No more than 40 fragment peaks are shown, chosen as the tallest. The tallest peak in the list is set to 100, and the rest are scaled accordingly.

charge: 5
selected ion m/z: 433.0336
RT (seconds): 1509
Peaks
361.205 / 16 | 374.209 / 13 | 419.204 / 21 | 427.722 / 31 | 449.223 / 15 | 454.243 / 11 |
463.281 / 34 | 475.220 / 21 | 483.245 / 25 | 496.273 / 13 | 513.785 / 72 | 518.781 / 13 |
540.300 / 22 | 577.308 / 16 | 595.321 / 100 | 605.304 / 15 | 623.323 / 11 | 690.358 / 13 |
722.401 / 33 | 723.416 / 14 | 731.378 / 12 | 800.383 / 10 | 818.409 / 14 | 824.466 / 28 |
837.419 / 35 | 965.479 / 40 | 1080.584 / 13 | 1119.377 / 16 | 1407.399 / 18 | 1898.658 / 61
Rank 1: FSKPYVDQVATTTKPHVDK (confidence 0.99)
Modifications: none; Theoretical neutral mass: 2160.1215 Da; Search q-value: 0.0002; Precursor neutral mass: 2160.132 Da; Residues whose order the peaks leave open: F1-Y5, V9-A10, P15-H16, V17-K19
What each peak is: y(3) at 361.205, y(5) at 595.321, y(6) at 723.416, y(7) at 824.466, y(9)^2+ at 513.785, b(5) at 623.323, b(6) at 722.401, b(7) at 837.419, b(7)^2+ at 419.204, b(8) at 965.479, b(8)^2+ at 483.245, y(5)-H2O at 577.308, y(10)-NH3 at 1080.584, y(10)-H2O^2+ at 540.300, b(5)-H2O at 605.304, int. PYVD at 475.220

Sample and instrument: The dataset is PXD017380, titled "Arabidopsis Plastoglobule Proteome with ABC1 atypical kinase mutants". The sample under study is from Arabidopsis thaliana. Sample details: strain: Col-0; time: 2.5 weeks growth; medium: soil, 16 hour photoperiod. Enzymatic digestion was performed using trypsin. Data were collected on Q Exactive.